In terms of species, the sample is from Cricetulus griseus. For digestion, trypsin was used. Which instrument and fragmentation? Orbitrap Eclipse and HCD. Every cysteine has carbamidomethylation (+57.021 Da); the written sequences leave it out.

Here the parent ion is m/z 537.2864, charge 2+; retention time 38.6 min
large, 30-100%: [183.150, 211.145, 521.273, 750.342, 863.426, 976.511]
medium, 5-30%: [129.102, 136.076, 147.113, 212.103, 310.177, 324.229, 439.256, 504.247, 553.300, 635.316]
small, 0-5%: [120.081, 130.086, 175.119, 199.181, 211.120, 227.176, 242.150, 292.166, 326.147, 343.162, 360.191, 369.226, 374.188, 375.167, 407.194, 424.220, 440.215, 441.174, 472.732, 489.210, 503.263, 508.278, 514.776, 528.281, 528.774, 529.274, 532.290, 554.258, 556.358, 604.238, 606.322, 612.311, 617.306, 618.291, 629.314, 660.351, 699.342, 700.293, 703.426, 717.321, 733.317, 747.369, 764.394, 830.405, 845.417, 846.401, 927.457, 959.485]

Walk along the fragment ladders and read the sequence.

With m/z 537.2864 and charge 2+, the precursor has a neutral mass of 1072.558 Da.

Here is the y series, read from the C-terminus and starting from water plus a proton (19.018):
y1 147.113: +128.095 = K
y2 310.177: +163.064 = Y
y3 424.220: +114.043 = N
y4 521.273: +97.053 = P
y5 635.316: +114.043 = N
y6 750.342: +115.026 = D
y7 863.426: +113.084 = L/I
y8 976.511: +113.085 = L/I
End of the y ladder to MH+: 97.05 = P

b ladder (N-terminus first), start = proton (1.007):
b2 211.145: +210.138 = a gap (could be L/I + P, in either order)
b3 324.229: +113.084 = L/I
b4 439.256: +115.027 = D
b5 553.300: +114.044 = N
b7 764.394: +211.094 = a gap (could be N + P, in either order)
b8 927.457: +163.063 = Y
Difference between MH+ less water and the last b ion: 128.10 = K

With a calculated mass of 1072.555 Da, PLIDNPNYK is the matched peptide. The mass differences alone cannot distinguish L from I.

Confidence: 0.99
Peak assignments:
183.15	a2
863.43	y7
211.15	b2
750.34	y6
976.51	y8
521.27	y4
635.32	y5
439.26	b4
310.18	y2
136.08	immonium Y
504.25	y4-NH3
147.11	y1
212.10	int NP
553.30	b5
129.10	y1-H2O
324.23	b3
199.18	int LI-CO
764.39	b7
618.29	y5-NH3
846.40	y7-NH3
375.17	int PNY
130.09	y1-NH3
529.27	p-NH3 2+ M+1
424.22	y3
733.32	y6-NH3
343.16	int IDN
528.77	p-NH3 2+
441.17	int DNPN
959.49	y8-NH3
440.22	int IDNP
747.37	b7-NH3
845.42	y7-H2O
227.18	int LI
407.19	y3-NH3
489.21	int NPNY
927.46	b8
503.26	y4-H2O
292.17	y2-H2O
528.28	p-H2O 2+
326.15	int NPN